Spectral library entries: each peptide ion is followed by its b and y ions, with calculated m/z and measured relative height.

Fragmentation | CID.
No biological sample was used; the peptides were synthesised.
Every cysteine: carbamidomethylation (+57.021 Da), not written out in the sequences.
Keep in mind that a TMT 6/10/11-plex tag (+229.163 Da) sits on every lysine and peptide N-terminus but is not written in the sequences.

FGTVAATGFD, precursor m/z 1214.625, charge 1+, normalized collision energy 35
{377.239, 9} "b1"
{434.260, 13} "b2"
{510.219, 1} "y5"
{535.308, 56} "b3"
{634.376, 78} "b4"
{680.325, 1} "y7"
{705.413, 100} "b5"
{776.450, 84} "b6"
{877.498, 54} "b7"
{934.520, 26} "b8"
{1081.588, 20} "b9"

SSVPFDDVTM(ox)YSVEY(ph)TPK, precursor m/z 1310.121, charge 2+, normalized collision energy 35
{376.276, 31} "y1"
{404.234, 11} "b2"
{473.328, 68} "y2"
{503.303, 55} "b3"
{574.376, 19} "y3"
{600.355, 1} "b4"
{721.827, 3} "y9^2"
{747.424, 9} "b5"
{772.351, 2} "y10^2"
{817.406, 23} "y4"
{821.885, 2} "y11^2"
{862.451, 100} "b6"
{879.399, 6} "y12^2"
{936.912, 3} "y13^2"
{946.448, 9} "y5"
{977.478, 75} "b7"
{1010.447, 5} "y14^2"
{1045.517, 20} "y6"
{1058.973, 11} "y15^2"
{1076.546, 34} "b8"
{1108.507, 5} "y16^2"
{1132.549, 38} "y7"
{1152.023, 10} "y17^2"
{1177.594, 23} "b9"
{1295.612, 15} "y8"
{1324.629, 5} "b10"
{1442.648, 12} "y9"
{1487.693, 21} "b11"
{1543.695, 22} "y10"
{1574.725, 9} "b12"
{1642.764, 30} "y11"
{1673.793, 11} "b13"
{1757.791, 46} "y12"
{1802.836, 14} "b14"
{1872.818, 5} "y13"

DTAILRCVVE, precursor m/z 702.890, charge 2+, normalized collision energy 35
{247.129, 2} "y2"
{345.197, 31} "b1"
{346.197, 4} "y3"
{446.245, 9} "b2"
{450.279, 32} "b6^2"
{506.228, 1} "y4"
{517.282, 23} "b3"
{530.295, 21} "b7^2"
{530.795, 16} "y9^2"
{579.829, 51} "b8^2"
{629.363, 100} "b9^2"
{630.366, 53} "b4"
{662.329, 9} "y5"
{743.450, 24} "b5"
{775.413, 13} "y6"
{888.497, 11} "y7"
{899.551, 4} "b6"
{959.534, 14} "y8"
{1059.582, 2} "b7"
{1060.582, 49} "y9"
{1158.650, 8} "b8"
{1257.719, 2} "b9"

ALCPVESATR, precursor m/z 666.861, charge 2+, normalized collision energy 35
{276.167, 2} "y2"
{301.207, 53} "b1"
{347.204, 3} "y3"
{414.291, 45} "b2"
{434.236, 87} "y4"
{563.278, 8} "y5"
{574.322, 99} "b3"
{671.375, 3} "b4"
{759.400, 92} "y7"
{770.443, 42} "b5"
{899.486, 100} "b6"
{919.430, 73} "y8"
{986.518, 18} "b7"
{1032.514, 58} "y9"
{1057.555, 20} "b8"
{1158.603, 20} "b9"